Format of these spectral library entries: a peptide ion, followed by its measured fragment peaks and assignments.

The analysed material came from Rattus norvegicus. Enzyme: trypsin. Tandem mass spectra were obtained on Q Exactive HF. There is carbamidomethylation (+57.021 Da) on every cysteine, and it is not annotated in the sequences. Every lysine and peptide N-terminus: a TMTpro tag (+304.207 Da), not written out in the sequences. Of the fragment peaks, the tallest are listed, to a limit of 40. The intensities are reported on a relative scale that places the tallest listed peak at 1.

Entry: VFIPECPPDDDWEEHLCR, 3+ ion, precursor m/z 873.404
	110.071,0.043 (H immonium)
	175.119,0.049 (y1)
	199.108,0.061 (int. PE-CO)
	227.103,0.154 (int. PE)
	244.129,0.051
	296.124,0.070
	305.215,0.036 (intact tag)
	335.150,0.054 (y2)
	359.138,0.062
	376.288,0.054 (a1)
	387.133,0.090 (int. PEC)
	404.283,0.235 (b1)
	425.167,0.045 (int. PPDD)
	443.141,0.042 (int. PDDD)
	448.234,0.056 (y3)
	523.357,0.034 (a2)
	540.194,0.068 (int. PPDDD)
	551.352,0.591 (b2)
	585.293,0.150 (y4)
	636.441,0.131 (a3)
	664.436,1.000 (b3)
	714.336,0.128 (y5)
	843.378,0.121 (y6)
	862.536,0.032 (a5)
	890.531,0.227 (b5)
	959.553,0.049
	1022.566,0.062 (a6)
	1029.458,0.262 (y7)
	1050.562,0.097 (b6)
	1144.485,0.157 (y8)
	1259.512,0.152 (y9)
	1374.539,0.143 (y10)
	1453.580,0.044 (y11-H2O)
	1471.592,0.610 (y11)
	1550.630,0.074 (y12-H2O)
	1568.644,0.889 (y12)
	1682.015,0.040
	1711.650,0.032 (y13-NH3)
	1728.675,0.038 (y13)
	1746.013,0.034
ID confidence: 0.99

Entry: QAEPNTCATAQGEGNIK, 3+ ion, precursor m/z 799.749
	110.071,0.046
	138.055,0.036
	173.092,0.035 (int. AT)
	212.103,0.067 (int. PN)
	230.170,0.059
	295.140,0.045 (int. PNT-H2O)
	305.215,0.076 (intact tag)
	313.150,0.073 (int. PNT)
	315.112,0.066
	323.225,0.076
	388.288,0.049
	433.273,0.112 (b1)
	451.320,0.500 (y1)
	473.252,0.059
	498.757,0.048
	504.310,0.103 (b2)
	519.346,0.039
	564.404,0.137 (y2)
	605.358,0.058 (a3)
	618.415,0.058
	627.254,0.052
	633.353,1.000 (b3)
	678.447,0.073 (y3)
	735.469,0.245 (y4)
	818.432,0.040
	844.448,0.199 (b5)
	849.472,0.046
	864.510,0.086 (y5)
	904.506,0.038 (y6-NH3)
	921.532,0.328 (y6)
	927.484,0.119 (b6-H2O)
	945.496,0.173 (b6)
	1031.579,0.044 (y7-H2O)
	1032.567,0.073 (y7-NH3)
	1049.591,0.091 (y7)
	1105.520,0.071 (b7)
	1120.625,0.045 (y8)
	1176.560,0.083 (b8)
	1242.589,0.058
	1349.647,0.041
ID confidence: 0.99

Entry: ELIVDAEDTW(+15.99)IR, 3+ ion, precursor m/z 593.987
	110.071,0.058
	120.081,0.250
	136.076,0.064
	159.076,0.071 (int. DA-CO)
	175.119,0.180 (y1)
	187.071,0.055 (int. DA)
	215.103,0.111 (int. VD)
	233.165,0.074
	236.637,0.074
	245.095,0.066
	288.203,0.056 (y2)
	305.215,0.045 (intact tag)
	434.257,0.394 (b1)
	451.320,0.113
	455.240,0.064
	472.267,0.250 (y3-H2O)
	490.277,0.048 (y3)
	519.346,0.095 (a2)
	546.336,0.055
	547.341,1.000 (b2)
	591.325,0.290 (y4)
	610.315,0.100
	632.430,0.100 (a3)
	659.422,0.045
	660.425,0.878 (b3)
	688.340,0.052 (y5-H2O)
	695.404,0.054
	702.351,0.050
	706.352,0.288 (y5)
	723.400,0.156
	759.493,0.113 (b4)
	815.437,0.046
	817.382,0.065 (y6-H2O)
	835.394,0.247 (y6)
	874.520,0.168 (b5)
	906.431,0.289 (y7)
	952.496,0.051
	1003.447,0.062 (y8-H2O)
	1021.458,0.441 (y8)
	1120.527,0.137 (y9)
ID confidence: 0.90

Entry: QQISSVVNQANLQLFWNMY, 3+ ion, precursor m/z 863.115
	120.081,0.407 (F immonium)
	136.076,0.154 (Y immonium)
	159.092,0.550 (W immonium)
	170.092,0.175
	218.096,0.219 (int. NM-CO)
	246.091,0.158 (int. NM)
	284.103,0.244
	301.130,0.230 (int. WN)
	313.122,0.193 (y2)
	404.282,0.277
	433.273,0.276 (b1)
	451.320,0.523
	561.331,0.923 (b2)
	580.363,0.220
	646.421,0.155 (a3)
	674.416,1.000 (b3)
	727.431,0.273
	743.437,0.197 (b4-H2O)
	761.448,0.537 (b4)
	812.458,0.294
	818.459,0.156
	830.469,0.852 (b5-H2O)
	848.479,0.645 (b5)
	889.494,0.380
	897.538,0.318
	929.538,0.691 (b6-H2O)
	947.548,0.950 (b6)
	1018.538,0.657
	1028.578,0.193
	1046.617,0.999 (b7)
	1089.575,0.926
	1160.660,0.332 (b8)
	1202.659,0.345
	1273.697,0.210
	1288.718,0.518 (b9)
	1342.729,0.204 (b10-NH3)
	1359.755,0.563 (b10)
	1568.862,0.164 (b12-H2O)
	1586.882,0.727 (b12)
	1828.026,0.170 (b14)
ID confidence: 0.99

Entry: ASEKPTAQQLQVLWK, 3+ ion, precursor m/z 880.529
	230.170,0.187
	233.180,0.080
	305.215,0.152 (intact tag)
	376.252,0.133 (b1)
	388.288,0.099
	451.320,0.580 (y1)
	592.325,0.102 (b3)
	637.400,0.811 (y2)
	750.484,0.741 (y3)
	849.552,0.373 (y4)
	864.493,0.105
	960.589,0.097 (y5-NH3)
	977.612,0.250 (y5)
	996.634,0.086 (a4)
	1024.628,0.458 (b4)
	1090.696,0.165 (y6)
	1138.646,0.084
	1222.729,0.159 (b6)
	1293.767,0.270 (b7)
	1393.830,0.093 (a8)
	1421.826,0.557 (b8)
	1438.850,0.146
	1521.886,0.229 (a9)
	1549.883,0.965 (b9)
	1615.955,0.118 (y11)
	1634.977,0.102 (a10)
	1635.906,0.103
	1662.968,0.641 (b10)
	1679.995,0.205
	1763.030,0.170 (a11)
	1774.005,0.112 (b11-NH3)
	1791.025,1.000 (b11)
	1890.095,0.562 (b12)
	2003.179,0.235 (b13)
	2462.414,0.100
	2467.431,0.218
	2479.436,0.419
	2484.452,0.907
	2622.546,0.164
	2640.574,0.739
ID confidence: 0.99